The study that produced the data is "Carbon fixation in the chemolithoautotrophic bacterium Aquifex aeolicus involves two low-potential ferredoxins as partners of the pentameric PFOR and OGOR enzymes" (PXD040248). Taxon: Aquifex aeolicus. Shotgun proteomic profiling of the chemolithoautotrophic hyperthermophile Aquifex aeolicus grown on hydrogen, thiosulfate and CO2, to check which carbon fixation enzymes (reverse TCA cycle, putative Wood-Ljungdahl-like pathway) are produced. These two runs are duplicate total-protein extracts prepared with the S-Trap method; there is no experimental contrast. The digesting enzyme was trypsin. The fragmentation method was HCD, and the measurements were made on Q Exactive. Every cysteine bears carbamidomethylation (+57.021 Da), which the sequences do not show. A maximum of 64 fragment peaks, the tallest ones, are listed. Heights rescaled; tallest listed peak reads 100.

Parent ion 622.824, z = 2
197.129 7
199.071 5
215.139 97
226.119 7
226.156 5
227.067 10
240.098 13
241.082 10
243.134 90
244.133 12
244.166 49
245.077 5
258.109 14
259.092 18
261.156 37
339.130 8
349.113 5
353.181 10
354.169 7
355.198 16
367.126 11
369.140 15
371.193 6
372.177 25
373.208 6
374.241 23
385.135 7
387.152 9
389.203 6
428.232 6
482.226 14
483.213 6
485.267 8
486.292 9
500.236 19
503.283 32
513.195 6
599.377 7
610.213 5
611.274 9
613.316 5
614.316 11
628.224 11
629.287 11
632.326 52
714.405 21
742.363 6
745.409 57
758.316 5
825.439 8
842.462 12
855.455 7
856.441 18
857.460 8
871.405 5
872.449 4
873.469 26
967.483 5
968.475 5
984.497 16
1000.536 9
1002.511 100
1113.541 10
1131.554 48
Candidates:
1. IEEQLEEINK (confidence 99%)
Formula: C53H89N13O21
Explained intensity: 73%
Bonds covered: 8 of 9
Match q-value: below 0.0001
Protein: Ancillary SecYEG translocon subunit/Cell division coordinator CpoB TPR domain-containing protein (aq_1247, O67290)
Position in protein: 46-55
Organism: Aquifex aeolicus
Residues the ladder does not order: N9-K10
Fragment assignments: 261.156 = y(2); 374.241 = y(3); 503.283 = y(4); 632.326 = y(5); 745.409 = y(6); 373.208 = y(6)++; 873.469 = y(7); 1002.511 = y(8); 1131.554 = y(9); 243.134 = b(2); 372.177 = b(3); 500.236 = b(4); 613.316 = b(5); 742.363 = b(6); 871.405 = b(7); 984.497 = b(8); 485.267 = y(4)-H2O; 855.455 = y(7)-H2O; 856.441 = y(7)-NH3; 428.232 = y(7)-H2O++; 1113.541 = y(9)-H2O; 354.169 = b(3)-H2O; 482.226 = b(4)-H2O; 483.213 = b(4)-NH3; 215.139 = a(2); 240.098 = EQ-H2O internal; 241.082 = EE-H2O internal; 258.109 = EQ internal; 259.092 = EE internal; 353.181 = EQL-H2O internal; 369.140 = EEQ-H2O internal; 371.193 = EQL internal; 387.152 = EEQ internal
Apparently also in the isolation window: EDGTQDILEPK/2 at m/z 622.80, with 244.166 = y(2); 245.077 = b(2); 486.292 = y(4); 599.377 = y(5); 714.405 = y(6); 842.462 = y(7); 1000.536 = y(9)